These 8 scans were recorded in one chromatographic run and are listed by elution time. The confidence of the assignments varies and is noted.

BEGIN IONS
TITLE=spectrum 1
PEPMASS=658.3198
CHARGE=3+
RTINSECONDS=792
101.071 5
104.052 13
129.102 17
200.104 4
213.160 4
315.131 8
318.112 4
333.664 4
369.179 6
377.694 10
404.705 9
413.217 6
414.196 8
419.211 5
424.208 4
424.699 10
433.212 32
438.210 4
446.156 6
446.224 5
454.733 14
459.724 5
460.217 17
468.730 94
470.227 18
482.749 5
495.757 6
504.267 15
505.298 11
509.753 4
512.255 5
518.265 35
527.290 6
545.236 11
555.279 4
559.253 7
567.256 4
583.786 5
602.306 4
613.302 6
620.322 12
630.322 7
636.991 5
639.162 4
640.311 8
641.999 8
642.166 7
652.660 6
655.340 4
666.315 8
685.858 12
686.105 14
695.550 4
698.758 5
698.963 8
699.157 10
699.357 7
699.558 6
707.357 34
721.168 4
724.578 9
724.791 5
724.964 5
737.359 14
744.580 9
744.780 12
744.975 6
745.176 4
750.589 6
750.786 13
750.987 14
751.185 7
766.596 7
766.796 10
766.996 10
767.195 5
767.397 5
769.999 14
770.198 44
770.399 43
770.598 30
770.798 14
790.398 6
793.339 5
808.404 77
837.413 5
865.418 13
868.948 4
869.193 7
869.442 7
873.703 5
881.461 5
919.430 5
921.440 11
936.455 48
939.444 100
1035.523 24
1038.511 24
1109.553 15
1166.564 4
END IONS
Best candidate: no confident match

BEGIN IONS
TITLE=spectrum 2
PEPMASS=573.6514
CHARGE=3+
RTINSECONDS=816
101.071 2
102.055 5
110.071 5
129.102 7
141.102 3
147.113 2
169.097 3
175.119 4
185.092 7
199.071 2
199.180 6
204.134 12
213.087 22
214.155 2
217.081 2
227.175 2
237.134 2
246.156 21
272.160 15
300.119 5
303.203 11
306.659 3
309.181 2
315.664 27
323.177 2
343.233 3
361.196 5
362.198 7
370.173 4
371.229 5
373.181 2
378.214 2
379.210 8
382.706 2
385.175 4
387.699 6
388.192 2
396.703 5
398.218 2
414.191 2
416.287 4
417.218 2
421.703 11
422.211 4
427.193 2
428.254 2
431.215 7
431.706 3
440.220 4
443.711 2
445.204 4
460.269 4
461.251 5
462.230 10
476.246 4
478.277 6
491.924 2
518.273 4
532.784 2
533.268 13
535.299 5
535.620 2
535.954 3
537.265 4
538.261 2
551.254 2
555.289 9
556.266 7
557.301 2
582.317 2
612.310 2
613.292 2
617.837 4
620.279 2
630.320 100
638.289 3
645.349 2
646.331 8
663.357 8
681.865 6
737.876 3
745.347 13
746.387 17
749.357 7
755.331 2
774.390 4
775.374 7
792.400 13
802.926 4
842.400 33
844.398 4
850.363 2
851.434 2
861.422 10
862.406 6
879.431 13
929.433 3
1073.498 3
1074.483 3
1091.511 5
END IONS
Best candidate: LLEQAVKENRYQAR at M+1 (prob. 90%)
Explained peaks:
m/z 175.119: y1+
m/z 246.156: y2+
m/z 532.784: y8++
m/z 582.317: y9++
m/z 617.837: y10++
m/z 681.865: y11++
m/z 746.387: y12++
m/z 802.926: y13++
m/z 535.620: y13+++
m/z 227.175: b2+
m/z 737.876: y12-NH3++
m/z 199.180: a2+
m/z 101.071: imm. Q
m/z 102.055: imm. E
m/z 535.954: y13+++ iso1

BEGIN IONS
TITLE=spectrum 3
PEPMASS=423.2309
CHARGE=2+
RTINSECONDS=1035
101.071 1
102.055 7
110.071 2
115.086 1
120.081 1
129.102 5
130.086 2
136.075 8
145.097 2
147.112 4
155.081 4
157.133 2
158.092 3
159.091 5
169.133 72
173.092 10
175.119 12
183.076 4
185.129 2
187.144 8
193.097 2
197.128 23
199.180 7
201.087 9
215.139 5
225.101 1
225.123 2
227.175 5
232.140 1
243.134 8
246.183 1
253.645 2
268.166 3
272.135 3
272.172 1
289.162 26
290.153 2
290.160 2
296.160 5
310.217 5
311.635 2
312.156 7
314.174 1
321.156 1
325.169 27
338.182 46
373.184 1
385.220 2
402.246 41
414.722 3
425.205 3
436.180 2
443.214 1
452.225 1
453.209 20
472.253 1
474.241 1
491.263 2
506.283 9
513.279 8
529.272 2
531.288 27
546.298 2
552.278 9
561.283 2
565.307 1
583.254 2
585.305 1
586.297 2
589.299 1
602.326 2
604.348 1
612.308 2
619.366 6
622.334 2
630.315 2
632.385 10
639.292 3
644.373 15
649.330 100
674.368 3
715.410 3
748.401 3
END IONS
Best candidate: EALELGGR at M+1 (prob. 99%)
Explained peaks:
m/z 175.119: y1+
m/z 232.140: y2+
m/z 289.162: y3+
m/z 402.246: y4+
m/z 531.288: y5+
m/z 644.373: y6+
m/z 715.410: y7+
m/z 201.087: b2+
m/z 314.174: b3+
m/z 443.214: b4+
m/z 158.092: y1-NH3+
m/z 272.135: y3-NH3+
m/z 385.220: y4-NH3+
m/z 513.279: y5-H2O+
m/z 183.076: b2-H2O+
m/z 296.160: b3-H2O+
m/z 425.205: b4-H2O+
m/z 102.055: a1+
m/z 173.092: a2+

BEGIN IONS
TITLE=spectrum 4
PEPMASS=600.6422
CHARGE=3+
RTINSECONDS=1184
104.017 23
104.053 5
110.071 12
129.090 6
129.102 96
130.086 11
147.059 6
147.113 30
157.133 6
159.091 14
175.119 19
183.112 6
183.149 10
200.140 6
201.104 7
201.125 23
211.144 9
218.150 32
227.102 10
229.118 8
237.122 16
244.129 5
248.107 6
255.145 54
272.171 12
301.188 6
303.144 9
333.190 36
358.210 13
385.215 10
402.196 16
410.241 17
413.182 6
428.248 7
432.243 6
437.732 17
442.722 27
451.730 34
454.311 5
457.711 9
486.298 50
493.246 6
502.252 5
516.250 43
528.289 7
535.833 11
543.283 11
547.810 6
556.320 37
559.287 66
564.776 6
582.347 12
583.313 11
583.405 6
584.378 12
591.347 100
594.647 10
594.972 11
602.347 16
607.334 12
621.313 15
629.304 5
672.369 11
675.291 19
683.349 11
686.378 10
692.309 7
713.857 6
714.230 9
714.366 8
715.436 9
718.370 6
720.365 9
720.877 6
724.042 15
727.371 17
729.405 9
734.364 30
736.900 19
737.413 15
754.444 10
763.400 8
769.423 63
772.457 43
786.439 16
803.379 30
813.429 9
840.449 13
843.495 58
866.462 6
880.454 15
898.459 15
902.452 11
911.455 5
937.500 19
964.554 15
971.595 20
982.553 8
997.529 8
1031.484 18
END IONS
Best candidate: C[Propionamide]TGRGEKVEPLPEWK (prob. 85%); alternatively another sequence or form (prob. 15%)
Explained peaks:
m/z 147.113: y1+
m/z 333.190: y2+
m/z 559.287: y4+
m/z 672.369: y5+
m/z 769.423: y6+
m/z 385.215: y6++
m/z 898.459: y7+
m/z 997.529: y8+
m/z 813.429: y14++
m/z 675.291: b6+
m/z 803.379: b7+
m/z 402.196: b7++
m/z 902.452: b8+
m/z 451.730: b8++
m/z 1031.484: b9+
m/z 516.250: b9++
m/z 564.776: b10++
m/z 621.313: b11++
m/z 734.364: b13++
m/z 129.102: y1-H2O+
m/z 130.086: y1-NH3+
m/z 880.454: y7-H2O+
m/z 442.722: b8-H2O++
m/z 147.059: a1+
m/z 248.107: a2+
m/z 594.647: parent-H2O+++
m/z 594.972: parent-NH3+++
m/z 413.182: PEW internal
m/z 159.091: imm. W

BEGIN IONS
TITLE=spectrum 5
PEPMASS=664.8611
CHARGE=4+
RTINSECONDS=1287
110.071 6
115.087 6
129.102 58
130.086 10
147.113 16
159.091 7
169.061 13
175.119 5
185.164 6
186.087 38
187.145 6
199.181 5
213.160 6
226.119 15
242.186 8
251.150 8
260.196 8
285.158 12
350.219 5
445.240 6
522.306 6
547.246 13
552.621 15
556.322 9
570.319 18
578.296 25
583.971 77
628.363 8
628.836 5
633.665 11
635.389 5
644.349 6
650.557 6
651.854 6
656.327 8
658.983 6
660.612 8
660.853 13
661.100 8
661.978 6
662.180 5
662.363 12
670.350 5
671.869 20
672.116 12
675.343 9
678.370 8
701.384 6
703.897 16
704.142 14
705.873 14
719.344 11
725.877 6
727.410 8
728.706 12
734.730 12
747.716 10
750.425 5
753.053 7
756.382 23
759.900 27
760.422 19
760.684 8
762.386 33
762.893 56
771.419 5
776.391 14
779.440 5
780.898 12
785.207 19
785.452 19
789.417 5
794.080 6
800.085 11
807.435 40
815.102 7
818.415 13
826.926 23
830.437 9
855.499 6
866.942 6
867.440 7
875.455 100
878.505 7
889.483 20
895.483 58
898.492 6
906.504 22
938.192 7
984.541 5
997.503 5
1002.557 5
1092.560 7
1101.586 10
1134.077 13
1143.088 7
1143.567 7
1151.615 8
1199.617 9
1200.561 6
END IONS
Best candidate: LHVATLDGVPQNSAVRPETPAQQAR at M+1 (prob. 90%)
Explained peaks:
m/z 175.119: y1+
m/z 771.419: y7+
m/z 997.503: y9+
m/z 662.363: y12++
m/z 705.873: y13++
m/z 762.893: y14++
m/z 826.926: y15++
m/z 875.455: y16++
m/z 583.971: y16+++
m/z 251.150: b2+
m/z 350.219: b3+
m/z 522.306: b5+
m/z 635.389: b6+
m/z 750.425: b7+
m/z 807.435: b8+
m/z 906.504: b9+
m/z 818.415: y15-NH3++
m/z 866.942: y16-NH3++
m/z 789.417: b8-H2O+
m/z 779.440: a8+
m/z 878.505: a9+
m/z 110.071: imm. H
m/z 867.440: y16-NH3++ iso1

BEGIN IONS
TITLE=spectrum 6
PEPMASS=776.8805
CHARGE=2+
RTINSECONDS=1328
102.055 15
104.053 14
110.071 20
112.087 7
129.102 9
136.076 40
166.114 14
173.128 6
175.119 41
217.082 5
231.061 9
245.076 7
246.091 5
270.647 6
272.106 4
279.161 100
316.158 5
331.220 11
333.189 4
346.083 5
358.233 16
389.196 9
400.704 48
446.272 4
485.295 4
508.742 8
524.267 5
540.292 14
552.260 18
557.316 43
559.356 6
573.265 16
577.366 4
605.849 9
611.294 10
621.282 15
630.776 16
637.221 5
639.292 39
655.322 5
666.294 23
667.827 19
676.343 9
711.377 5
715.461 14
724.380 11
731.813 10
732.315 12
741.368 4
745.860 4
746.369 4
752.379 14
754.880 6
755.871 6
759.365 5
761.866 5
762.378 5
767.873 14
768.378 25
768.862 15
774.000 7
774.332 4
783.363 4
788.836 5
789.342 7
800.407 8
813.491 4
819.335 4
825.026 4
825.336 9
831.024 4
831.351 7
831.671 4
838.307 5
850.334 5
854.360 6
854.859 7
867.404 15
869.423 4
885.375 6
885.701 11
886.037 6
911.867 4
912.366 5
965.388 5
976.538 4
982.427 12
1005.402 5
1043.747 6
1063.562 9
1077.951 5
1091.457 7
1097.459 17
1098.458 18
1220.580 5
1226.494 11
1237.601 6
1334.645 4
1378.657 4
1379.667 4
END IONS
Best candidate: GGSPC[Propionamide]SYDRILGTR (prob. 75%); alternatively another sequence or form (prob. 25%)
Explained peaks:
m/z 175.119: y1+
m/z 333.189: y3+
m/z 446.272: y4+
m/z 559.356: y5+
m/z 715.461: y6+
m/z 676.343: y11++
m/z 838.307: b8+
m/z 1220.580: b11+
m/z 639.292: b12++
m/z 1378.657: b13+
m/z 316.158: y3-NH3+
m/z 976.538: y8-NH3+
m/z 1063.562: y9-NH3+
m/z 1237.601: y10-NH3+
m/z 1334.645: y11-NH3+
m/z 667.827: y11-NH3++
m/z 767.873: parent-H2O++
m/z 768.378: parent-NH3++
m/z 112.087: imm. R-NH3
m/z 136.076: imm. Y
m/z 1379.667: b13+ iso1

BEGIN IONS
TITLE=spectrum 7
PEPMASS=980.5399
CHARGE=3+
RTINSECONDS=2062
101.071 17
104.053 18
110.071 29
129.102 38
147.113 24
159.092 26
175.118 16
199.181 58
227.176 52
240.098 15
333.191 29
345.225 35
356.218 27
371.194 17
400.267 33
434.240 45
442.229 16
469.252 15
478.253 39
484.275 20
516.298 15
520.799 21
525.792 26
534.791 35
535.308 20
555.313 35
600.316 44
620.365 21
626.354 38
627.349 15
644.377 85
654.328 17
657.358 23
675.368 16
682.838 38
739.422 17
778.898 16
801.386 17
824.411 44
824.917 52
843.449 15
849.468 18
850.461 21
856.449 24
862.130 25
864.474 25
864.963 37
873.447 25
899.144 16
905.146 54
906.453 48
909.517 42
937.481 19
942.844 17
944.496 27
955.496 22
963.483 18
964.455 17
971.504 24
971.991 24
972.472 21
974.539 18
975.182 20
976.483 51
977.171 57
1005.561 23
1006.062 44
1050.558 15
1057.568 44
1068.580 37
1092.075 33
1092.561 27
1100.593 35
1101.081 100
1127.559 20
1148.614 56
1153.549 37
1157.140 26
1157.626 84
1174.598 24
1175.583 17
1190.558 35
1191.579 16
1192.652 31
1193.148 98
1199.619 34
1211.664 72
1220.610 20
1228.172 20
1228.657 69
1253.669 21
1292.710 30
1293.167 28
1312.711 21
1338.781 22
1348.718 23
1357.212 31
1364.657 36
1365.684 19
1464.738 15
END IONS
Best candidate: LLEQAALSCPVKHSLHPDIEIPITWK at M+1 (prob. 99%)
Explained peaks:
m/z 147.113: y1+
m/z 333.191: y2+
m/z 434.240: y3+
m/z 644.377: y5+
m/z 1211.664: y10+
m/z 1348.718: y11+
m/z 843.449: y14++
m/z 1005.561: y17++
m/z 1100.593: y19++
m/z 1157.140: y20++
m/z 1192.652: y21++
m/z 1228.172: y22++
m/z 227.176: b2+
m/z 356.218: b3+
m/z 484.275: b4+
m/z 555.313: b5+
m/z 626.354: b6+
m/z 739.422: b7+
m/z 1253.669: b12+
m/z 627.349: b12++
m/z 864.474: b16++
m/z 129.102: y1-H2O+
m/z 1092.075: y19-NH3++
m/z 1148.614: y20-NH3++
m/z 199.181: a2+
m/z 974.539: parent-NH3+++
m/z 371.194: LEQ internal
m/z 442.229: LEQA internal
m/z 101.071: imm. Q
m/z 110.071: imm. H
m/z 159.092: imm. W
m/z 1006.062: y17++ iso1
m/z 1193.148: y21++ iso1

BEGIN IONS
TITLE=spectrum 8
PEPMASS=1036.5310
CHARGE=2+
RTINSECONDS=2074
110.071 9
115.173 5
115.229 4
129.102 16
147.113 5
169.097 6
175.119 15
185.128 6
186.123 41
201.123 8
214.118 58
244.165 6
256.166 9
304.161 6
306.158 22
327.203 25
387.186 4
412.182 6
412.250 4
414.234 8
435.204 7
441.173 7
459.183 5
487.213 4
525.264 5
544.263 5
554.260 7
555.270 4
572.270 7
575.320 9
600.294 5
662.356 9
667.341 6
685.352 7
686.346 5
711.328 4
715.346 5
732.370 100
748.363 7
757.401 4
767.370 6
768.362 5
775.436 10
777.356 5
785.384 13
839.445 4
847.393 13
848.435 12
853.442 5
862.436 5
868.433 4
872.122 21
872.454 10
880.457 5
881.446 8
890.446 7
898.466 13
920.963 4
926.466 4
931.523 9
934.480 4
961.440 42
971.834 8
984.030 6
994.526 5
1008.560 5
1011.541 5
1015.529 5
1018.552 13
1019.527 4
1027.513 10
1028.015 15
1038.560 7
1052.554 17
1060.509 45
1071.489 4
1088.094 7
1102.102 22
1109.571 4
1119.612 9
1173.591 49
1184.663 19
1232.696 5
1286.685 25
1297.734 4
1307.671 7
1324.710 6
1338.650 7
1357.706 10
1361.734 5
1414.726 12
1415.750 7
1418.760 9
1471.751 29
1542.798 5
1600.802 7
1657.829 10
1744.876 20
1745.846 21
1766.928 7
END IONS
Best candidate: NVISGEGGALLVNDPSLMER at M+1 (prob. 99%)
Explained peaks:
m/z 175.119: y1+
m/z 304.161: y2+
m/z 435.204: y3+
m/z 732.370: y6+
m/z 847.393: y7+
m/z 961.440: y8+
m/z 1060.509: y9+
m/z 1173.591: y10+
m/z 1286.685: y11+
m/z 1357.706: y12+
m/z 1414.726: y13+
m/z 1471.751: y14+
m/z 1600.802: y15+
m/z 1657.829: y16+
m/z 1744.876: y17+
m/z 214.118: b2+
m/z 327.203: b3+
m/z 414.234: b4+
m/z 600.294: b6+
m/z 785.384: b9+
m/z 898.466: b10+
m/z 1011.541: b11+
m/z 715.346: y6-NH3+
m/z 920.963: y18-NH3++
m/z 767.370: b9-H2O+
m/z 768.362: b9-NH3+
m/z 880.457: b10-H2O+
m/z 881.446: b10-NH3+
m/z 994.526: b11-NH3+
m/z 186.123: a2+
m/z 1027.513: parent-NH3++
m/z 185.128: AL internal
m/z 201.123: IS internal
m/z 387.186: ISGE internal
m/z 1028.015: parent-NH3++ iso1

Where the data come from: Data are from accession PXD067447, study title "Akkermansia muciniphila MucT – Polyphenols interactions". The sample material stems from Akkermansia muciniphila ATCC BAA-835. Recorded for this sample: strain: MucT (ATCC BAA-835); material: cells; medium: basal medium; treatment: vehicle control; time: 12 h. The digestion used trypsin. Instrument used: Orbitrap Exploris 480. Fragmentation used: HCD.